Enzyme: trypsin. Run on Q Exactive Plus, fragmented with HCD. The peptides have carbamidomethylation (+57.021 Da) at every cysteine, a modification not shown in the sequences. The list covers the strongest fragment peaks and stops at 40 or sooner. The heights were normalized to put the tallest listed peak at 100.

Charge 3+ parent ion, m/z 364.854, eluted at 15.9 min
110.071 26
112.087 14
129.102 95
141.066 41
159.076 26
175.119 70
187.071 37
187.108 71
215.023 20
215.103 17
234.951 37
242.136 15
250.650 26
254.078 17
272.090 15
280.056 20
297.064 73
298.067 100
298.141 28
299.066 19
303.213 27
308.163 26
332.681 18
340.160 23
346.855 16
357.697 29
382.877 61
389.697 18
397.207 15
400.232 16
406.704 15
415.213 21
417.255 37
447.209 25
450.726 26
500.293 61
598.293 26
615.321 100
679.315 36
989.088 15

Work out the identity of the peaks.
175.119  y1+ +R
303.213  y2+ +K
417.255  y3+ +N
679.315  y5+ +DM[+15.9949]
340.160  y5++
389.697  y6++ +V
447.209  y7++ +D
400.232  y3-NH3+
500.293  y4-CH4SO+
615.321  y5-CH4SO+
308.163  y5-CH4SO++
357.697  y6-CH4SO++
415.213  y7-CH4SO++
298.141  b3-NH3+
397.207  b4-NH3+
112.087  Imm-R-NH3

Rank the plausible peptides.
KADVDM[+15.9949]NKR (99%)

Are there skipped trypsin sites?
Missed cleavages: 2; C-terminal to K1 and K8.